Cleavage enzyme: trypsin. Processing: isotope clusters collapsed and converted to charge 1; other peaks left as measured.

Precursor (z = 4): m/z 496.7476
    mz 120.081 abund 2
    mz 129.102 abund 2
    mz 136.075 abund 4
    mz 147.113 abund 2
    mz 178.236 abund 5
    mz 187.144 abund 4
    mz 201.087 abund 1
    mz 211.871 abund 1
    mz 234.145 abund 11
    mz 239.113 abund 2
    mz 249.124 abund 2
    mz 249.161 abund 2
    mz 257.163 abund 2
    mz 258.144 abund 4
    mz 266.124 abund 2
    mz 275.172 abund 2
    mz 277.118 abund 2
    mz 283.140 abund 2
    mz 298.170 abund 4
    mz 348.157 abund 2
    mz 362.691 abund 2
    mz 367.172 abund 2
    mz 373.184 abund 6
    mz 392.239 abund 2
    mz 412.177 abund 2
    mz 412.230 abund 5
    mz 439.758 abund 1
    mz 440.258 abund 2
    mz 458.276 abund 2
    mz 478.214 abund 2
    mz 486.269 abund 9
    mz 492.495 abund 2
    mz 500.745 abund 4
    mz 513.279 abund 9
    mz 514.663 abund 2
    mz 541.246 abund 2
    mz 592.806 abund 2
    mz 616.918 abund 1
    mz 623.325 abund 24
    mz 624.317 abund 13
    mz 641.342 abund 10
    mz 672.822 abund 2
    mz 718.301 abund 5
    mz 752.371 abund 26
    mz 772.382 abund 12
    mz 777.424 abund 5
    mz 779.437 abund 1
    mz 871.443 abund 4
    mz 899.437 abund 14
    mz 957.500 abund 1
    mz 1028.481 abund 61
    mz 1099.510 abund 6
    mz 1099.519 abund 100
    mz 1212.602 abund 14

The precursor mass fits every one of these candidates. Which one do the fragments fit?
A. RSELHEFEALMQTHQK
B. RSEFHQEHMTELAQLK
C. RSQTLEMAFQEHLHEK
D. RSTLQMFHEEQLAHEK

A (RSELHEFEALMQTHQK). The matched b and y ions number 14 for A, 2 for B, 1 for C and 2 for D.

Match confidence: 99%
Peak annotations:
immonium F 120.081
y1-H2O 129.102
y1 147.113
internal EA 201.087
internal TH 239.113
internal EF-CO 249.124
y2-H2O 257.163
y2-NH3 258.144
internal HQ 266.124
y2 275.172
internal EF 277.118
internal FEA 348.157
internal QTH 367.172
b3 373.184
y3 412.230
a4 458.276
b4 486.269
parent-NH3⁴⁺ 492.495
y4 513.279
b5 623.325
y5-NH3 624.317
y5 641.342
y11-NH3²⁺ 672.822
b6 752.371
y6 772.382
a7 871.443
b7 899.437
b8 1028.481
b9 1099.519
b10 1212.602